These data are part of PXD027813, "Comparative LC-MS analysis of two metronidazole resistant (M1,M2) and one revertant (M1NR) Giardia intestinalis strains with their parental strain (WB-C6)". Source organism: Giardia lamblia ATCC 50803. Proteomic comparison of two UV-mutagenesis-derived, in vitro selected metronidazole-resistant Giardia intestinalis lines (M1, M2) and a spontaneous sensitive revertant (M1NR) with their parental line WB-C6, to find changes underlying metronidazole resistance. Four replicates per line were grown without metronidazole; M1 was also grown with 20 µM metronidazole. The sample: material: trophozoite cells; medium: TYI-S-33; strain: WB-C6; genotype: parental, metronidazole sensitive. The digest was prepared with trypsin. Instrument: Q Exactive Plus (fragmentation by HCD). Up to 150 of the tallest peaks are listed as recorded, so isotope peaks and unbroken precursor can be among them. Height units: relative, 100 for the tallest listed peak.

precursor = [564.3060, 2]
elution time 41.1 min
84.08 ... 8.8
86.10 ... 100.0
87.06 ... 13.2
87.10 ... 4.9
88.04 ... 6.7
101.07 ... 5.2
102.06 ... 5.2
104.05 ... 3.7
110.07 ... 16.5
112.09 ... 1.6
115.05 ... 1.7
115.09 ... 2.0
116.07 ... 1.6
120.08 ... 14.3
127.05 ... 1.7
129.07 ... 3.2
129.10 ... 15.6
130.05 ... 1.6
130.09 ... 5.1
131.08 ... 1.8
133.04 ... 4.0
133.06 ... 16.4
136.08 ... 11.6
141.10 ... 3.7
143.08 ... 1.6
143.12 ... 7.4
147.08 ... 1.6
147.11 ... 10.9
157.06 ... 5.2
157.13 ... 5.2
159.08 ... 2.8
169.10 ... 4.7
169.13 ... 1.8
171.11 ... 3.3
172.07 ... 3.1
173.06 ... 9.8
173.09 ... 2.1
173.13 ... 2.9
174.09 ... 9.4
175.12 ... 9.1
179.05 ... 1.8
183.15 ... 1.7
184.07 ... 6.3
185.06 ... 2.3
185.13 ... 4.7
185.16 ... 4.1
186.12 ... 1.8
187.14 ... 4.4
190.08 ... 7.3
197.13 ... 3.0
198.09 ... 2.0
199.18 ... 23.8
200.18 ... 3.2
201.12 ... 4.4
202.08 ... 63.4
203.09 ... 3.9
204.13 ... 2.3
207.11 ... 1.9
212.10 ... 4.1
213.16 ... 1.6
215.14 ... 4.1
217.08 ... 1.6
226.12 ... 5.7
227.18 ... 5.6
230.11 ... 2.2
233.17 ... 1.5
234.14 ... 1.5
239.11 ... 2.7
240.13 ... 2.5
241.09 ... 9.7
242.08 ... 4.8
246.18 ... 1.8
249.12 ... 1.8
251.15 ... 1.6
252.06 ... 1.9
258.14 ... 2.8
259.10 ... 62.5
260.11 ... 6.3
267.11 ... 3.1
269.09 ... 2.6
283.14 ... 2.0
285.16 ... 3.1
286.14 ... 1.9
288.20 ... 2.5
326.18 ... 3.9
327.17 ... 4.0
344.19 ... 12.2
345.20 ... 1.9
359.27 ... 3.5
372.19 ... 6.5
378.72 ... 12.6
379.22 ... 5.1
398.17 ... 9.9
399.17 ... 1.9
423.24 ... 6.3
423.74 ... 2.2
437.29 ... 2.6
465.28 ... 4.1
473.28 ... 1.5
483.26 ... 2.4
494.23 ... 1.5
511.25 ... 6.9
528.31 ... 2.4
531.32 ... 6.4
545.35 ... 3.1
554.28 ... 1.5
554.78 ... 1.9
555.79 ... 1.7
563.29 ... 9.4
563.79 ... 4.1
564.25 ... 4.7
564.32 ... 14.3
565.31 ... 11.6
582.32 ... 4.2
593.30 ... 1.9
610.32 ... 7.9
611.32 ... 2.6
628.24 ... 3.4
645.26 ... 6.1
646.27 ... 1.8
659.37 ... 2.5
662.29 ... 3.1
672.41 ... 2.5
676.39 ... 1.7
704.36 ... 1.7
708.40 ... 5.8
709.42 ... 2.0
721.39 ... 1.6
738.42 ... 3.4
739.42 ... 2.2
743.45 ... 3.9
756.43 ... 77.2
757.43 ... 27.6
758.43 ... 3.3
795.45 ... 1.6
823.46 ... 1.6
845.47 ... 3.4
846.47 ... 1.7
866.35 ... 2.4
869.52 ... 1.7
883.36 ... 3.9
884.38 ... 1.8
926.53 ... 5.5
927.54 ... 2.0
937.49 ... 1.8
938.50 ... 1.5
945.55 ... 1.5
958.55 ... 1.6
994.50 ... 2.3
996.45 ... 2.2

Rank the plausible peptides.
{"NSGIPQGDLVK": "99%"}

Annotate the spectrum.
[(84.08, "K-NH3 immonium"), (86.10, "L/I immonium"), (87.06, "a1"), (87.10, "L/I immonium 13C"), (88.04, "D immonium"), (101.07, "Q immonium"), (129.10, "y1-H2O"), (130.09, "y1-NH3"), (143.12, "internal-GI-CO"), (147.11, "y1"), (171.11, "internal-GI"), (173.06, "internal-GD"), (174.09, "a2"), (184.07, "b2-H2O"), (185.06, "b2-NH3"), (185.16, "internal-LV-CO"), (202.08, "b2"), (203.09, "b2 13C"), (213.16, "internal-LV"), (226.12, "internal-PQ"), (240.13, "internal-SGI-H2O"), (241.09, "b3-H2O"), (242.08, "b3-NH3"), (246.18, "y2"), (258.14, "internal-SGI"), (259.10, "b3"), (260.11, "b3 13C"), (283.14, "internal-PQG"), (286.14, "internal-GDL"), (344.19, "a4"), (345.20, "a4 13C"), (359.27, "y3"), (372.19, "b4"), (378.72, "y7 2+"), (379.22, "y7 2+ 13C"), (398.17, "internal-PQGD"), (399.17, "internal-PQGD 13C"), (511.25, "internal-PQGDL"), (531.32, "y5"), (610.32, "internal-PQGDLV"), (611.32, "internal-PQGDLV 13C"), (659.37, "y6"), (738.42, "y7-H2O"), (739.42, "y7-H2O 13C"), (756.43, "y7"), (757.43, "y7 13C"), (758.43, "y7 13C2"), (869.52, "y8"), (926.53, "y9"), (927.54, "y9 13C")]

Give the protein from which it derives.
Flagella associated protein (GL50803_0041512, A0A644FDU4, Giardia intestinalis), residues 213 to 223.